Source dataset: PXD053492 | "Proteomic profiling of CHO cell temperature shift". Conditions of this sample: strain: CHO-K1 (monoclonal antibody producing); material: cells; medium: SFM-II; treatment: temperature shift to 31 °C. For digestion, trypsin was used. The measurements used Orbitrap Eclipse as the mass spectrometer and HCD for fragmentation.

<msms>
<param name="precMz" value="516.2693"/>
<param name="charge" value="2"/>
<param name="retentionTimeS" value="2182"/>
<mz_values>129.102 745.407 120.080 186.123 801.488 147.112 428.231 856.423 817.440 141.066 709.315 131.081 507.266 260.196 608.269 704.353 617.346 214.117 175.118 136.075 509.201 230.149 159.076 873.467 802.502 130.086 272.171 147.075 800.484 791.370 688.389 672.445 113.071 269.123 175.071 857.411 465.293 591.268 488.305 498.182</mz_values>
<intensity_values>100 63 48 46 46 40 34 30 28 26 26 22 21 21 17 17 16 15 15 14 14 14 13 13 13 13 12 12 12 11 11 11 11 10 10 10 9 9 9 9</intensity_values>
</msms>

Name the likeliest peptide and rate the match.
GTQGAEEVLK (prob. 99%)

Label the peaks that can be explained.
- y1, 147.112
- y2, 260.196
- y4, 488.305
- y5, 617.346
- y6, 688.389
- y7, 745.407
- y8, 873.467
- b2, 159.076
- y1-H2O, 129.102
- y1-NH3, 130.086
- y8-H2O(2+), 428.231
- b2-H2O, 141.066
- b3-H2O, 269.123
- a2, 131.081
- prec-H2O(2+), 507.266

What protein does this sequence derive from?
Plectin (LOC113834516, A0A8C2MMF7), residues 1242 to 1251.